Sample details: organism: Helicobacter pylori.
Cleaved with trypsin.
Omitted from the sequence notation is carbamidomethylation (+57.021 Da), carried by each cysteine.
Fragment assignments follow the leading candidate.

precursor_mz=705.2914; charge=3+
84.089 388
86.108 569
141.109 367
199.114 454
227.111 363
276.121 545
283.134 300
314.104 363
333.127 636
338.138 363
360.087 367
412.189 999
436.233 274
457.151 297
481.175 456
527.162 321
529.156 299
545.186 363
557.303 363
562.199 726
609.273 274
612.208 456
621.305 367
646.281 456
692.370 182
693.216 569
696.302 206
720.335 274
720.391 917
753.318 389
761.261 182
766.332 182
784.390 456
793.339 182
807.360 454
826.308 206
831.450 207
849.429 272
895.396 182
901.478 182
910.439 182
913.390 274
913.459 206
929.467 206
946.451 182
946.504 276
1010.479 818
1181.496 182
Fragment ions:
436.23 → y4
621.31 → y6 +GQ
784.39 → y7 +Y
913.39 → y8 +E
1010.48 → y9 +P
562.20 → b5
693.22 → b6 +M
557.30 → y6-CH4SO
849.43 → y8-CH4SO
895.40 → y8-H2O
360.09 → b3-NH3
545.19 → b5-NH3
333.13 → int M[Oxidation]QG
412.19 → int PANE
646.28 → int PEYGQA
Plausible peptides:
1. DNM[Oxidation]QGMPANEPEYGQAM[Oxidation]AK (confidence 85%)
Modifications: oxidation on M3 and oxidation on M17 | Chemical formula: C85H132N24O33S3 | Theoretical neutral mass: 2112.8551 Da | Matched intensity: 40% | Neutral mass: 2112.852 Da